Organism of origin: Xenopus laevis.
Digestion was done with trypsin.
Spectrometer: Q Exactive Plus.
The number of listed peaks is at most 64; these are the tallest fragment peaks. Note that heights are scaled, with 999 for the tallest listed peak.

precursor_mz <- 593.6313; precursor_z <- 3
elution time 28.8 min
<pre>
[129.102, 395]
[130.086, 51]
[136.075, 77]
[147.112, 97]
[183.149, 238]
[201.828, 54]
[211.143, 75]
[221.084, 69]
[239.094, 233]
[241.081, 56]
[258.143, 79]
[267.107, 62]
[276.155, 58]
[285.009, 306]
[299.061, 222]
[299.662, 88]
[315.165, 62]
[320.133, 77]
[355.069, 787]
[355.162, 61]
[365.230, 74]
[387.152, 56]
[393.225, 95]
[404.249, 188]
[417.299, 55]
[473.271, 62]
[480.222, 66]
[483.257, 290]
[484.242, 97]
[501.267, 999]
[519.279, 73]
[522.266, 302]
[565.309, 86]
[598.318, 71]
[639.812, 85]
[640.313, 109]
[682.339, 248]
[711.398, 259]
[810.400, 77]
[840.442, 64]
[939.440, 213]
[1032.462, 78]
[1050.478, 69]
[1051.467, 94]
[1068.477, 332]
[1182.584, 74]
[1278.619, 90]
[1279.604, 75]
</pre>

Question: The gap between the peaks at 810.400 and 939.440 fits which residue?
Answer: Delta = 129.040; match: glutamate (E) (residue mass 129.043).

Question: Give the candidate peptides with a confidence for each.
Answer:
1) KGESVPIEEQYDKEK | 99%

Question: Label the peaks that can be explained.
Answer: y_1-H2O = 129.102 | y_1-NH3 = 130.086 | Y immonium = 136.075 | y_1 = 147.112 | internal-PI-CO = 183.149 | internal-PI = 211.143 | y_2-H2O = 258.143 | y_2 = 276.155 | b_6²⁺ = 299.662 | b_3 = 315.165 | internal-EEQ = 387.152 | y_3 = 404.249 | a_5 = 473.271 | b_5-H2O = 483.257 | b_5-NH3 = 484.242 | b_5 = 501.267 | y_4 = 519.279 | b_6 = 598.318 | y_10²⁺ = 639.812 | y_10²⁺ M+1 = 640.313 | y_5 = 682.339 | b_7 = 711.398 | y_6 = 810.400 | b_8 = 840.442 | y_7 = 939.440 | y_8-H2O = 1050.478 | y_8-NH3 = 1051.467 | y_8 = 1068.477 | y_10 = 1278.619

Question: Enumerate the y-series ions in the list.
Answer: y1, y2, y3, y4, y5, y6, y7, y8 and y10.

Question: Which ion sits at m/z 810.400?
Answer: m/z 810.400 is labelled y_6, which refers to the last 6 residues (QYDKEK), charge 1+.

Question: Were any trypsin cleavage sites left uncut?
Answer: n = 2; after K1 and K13.